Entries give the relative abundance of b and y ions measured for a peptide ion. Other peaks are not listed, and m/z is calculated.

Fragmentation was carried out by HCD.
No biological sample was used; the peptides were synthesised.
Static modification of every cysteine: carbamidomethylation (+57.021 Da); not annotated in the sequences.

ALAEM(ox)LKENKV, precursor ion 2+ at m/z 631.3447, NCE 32
118.086  3 (y1)
185.128  100 (b2)
246.181  22 (y2)
256.166  34 (b3)
360.224  16 (y3)
385.208  12 (b4)
439.244  6 (y7^2)
489.267  17 (y4)
503.766  17 (y8^2)
532.244  14 (b5)
539.284  50 (y9^2)
572.805  6 (b10^2)
595.826  14 (y10^2)
617.362  31 (y5)
645.328  6 (b6)
730.446  23 (y6)
773.423  5 (b7)
877.481  25 (y7)
902.465  12 (b8)
1006.524  20 (y8)
1016.508  14 (b9)
1077.561  47 (y9)

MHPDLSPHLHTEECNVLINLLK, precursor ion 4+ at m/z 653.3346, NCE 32
147.113  6 (y1)
260.197  8 (y2)
269.107  100 (b2)
357.250  2 (y6^2)
373.281  5 (y3)
465.887  2 (b12^3)
481.186  3 (b4)
487.324  17 (y4)
508.902  5 (b13^3)
562.245  5 (b14^3)
583.282  2 (b10^2)
594.270  3 (b5)
600.259  5 (b15^3)
600.408  38 (y5)
633.282  2 (b16^3)
681.302  2 (b6)
698.327  4 (b12^2)
713.492  53 (y6)
762.849  9 (b13^2)
781.411  1 (y20^3)
812.560  7 (y7)
842.864  7 (b14^2)
899.885  17 (b15^2)
926.603  4 (y8)
949.420  4 (b16^2)
965.514  2 (y16^2)
1028.498  1 (b9)

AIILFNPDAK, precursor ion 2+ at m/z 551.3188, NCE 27
147.113  2 (y1)
185.128  57 (b2)
218.150  7 (y2)
298.213  46 (b3)
402.716  2 (y7^2)
411.297  7 (b4)
430.230  23 (y4)
459.258  15 (y8^2)
544.273  19 (y5)
558.365  1 (b5)
691.341  100 (y6)
804.425  85 (y7)
917.509  76 (y8)

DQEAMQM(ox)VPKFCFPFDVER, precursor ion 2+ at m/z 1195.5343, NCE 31
175.119  20 (y1)
244.093  26 (b2)
304.162  7 (y2)
373.135  27 (b3)
403.230  53 (y3)
444.173  49 (b4)
518.257  9 (y4)
575.213  19 (b5)
703.272  18 (b6)
721.350  12 (y11^2)
762.378  44 (y6)
844.402  3 (y13^2)
850.307  24 (b7)
908.431  7 (y14^2)
909.446  22 (y7)
949.375  12 (b8)
973.952  4 (y15^2)
1009.470  11 (y16^2)
1069.477  21 (y8)
1073.992  3 (y17^2)
1216.546  21 (y9)
1344.641  4 (y10)
1441.693  100 (y11)
1540.762  11 (y12)

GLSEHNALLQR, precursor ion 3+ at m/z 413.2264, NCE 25
171.113  13 (b2)
175.119  4 (y1)
208.634  1 (y3^2)
258.145  4 (b3)
303.178  9 (y2)
416.262  31 (y3)
426.246  41 (y7^2)
490.767  4 (y8^2)
529.346  12 (y4)
534.283  100 (y9^2)
600.383  9 (y5)
709.326  6 (b7)
714.426  13 (y6)
822.410  1 (b8)
851.485  3 (y7)

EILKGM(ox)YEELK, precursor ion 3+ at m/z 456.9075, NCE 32
147.113  53 (y1)
243.134  7 (b2)
260.197  60 (y2)
341.176  2 (y5^2)
389.239  16 (y3)
414.694  3 (y6^2)
507.252  100 (y8^2)
518.282  24 (y4)
563.794  68 (y9^2)
620.336  2 (y10^2)
681.345  37 (y5)
828.381  4 (y6)
885.402  57 (y7)
980.476  2 (b8)
1013.497  4 (y8)

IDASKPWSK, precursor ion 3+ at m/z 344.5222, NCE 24
147.113  6 (y1)
229.118  8 (b2)
234.145  6 (y2)
259.142  2 (y4^2)
323.190  3 (y5^2)
366.706  13 (y6^2)
402.224  41 (y7^2)
420.224  3 (y3)
459.738  100 (y8^2)
517.277  36 (y4)
645.372  7 (y5)
732.404  17 (y6)